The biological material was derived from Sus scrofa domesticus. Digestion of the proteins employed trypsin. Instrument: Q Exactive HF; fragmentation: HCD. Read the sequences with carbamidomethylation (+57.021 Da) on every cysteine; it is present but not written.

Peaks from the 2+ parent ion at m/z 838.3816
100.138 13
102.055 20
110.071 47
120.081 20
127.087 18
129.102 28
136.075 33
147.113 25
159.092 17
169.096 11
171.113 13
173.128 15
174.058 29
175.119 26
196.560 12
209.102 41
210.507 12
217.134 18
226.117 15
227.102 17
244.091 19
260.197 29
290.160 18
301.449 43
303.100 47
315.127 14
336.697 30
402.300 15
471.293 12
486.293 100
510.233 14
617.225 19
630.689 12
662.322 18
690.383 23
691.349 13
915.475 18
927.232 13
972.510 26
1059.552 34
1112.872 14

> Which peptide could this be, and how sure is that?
{"(+42.01)-MEANESGPQGFPELK": "near certain, 99%"}

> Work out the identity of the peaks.
147.113 y1, 260.197 y2, 486.293 y4, 690.383 y6, 972.510 y9, 1059.552 y10, 174.058 b1, 303.100 b2, 617.225 b5, 129.102 y1-H2O, 102.055 Imm-E, 120.081 Imm-F

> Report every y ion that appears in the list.
y1, y2, y4, y6, y9 and y10.

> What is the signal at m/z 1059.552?
The peak at m/z 1059.552 is y10: the last 10 residues (SGPQGFPELK), charge 1+.

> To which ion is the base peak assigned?
Peak at m/z 486.293, assigned y4: the last 4 residues (PELK), charge 1+.

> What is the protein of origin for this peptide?
Uroporphyrinogen decarboxylase (A0A4X1W4A1), residues 1 to 15 (shared; other genes: 4).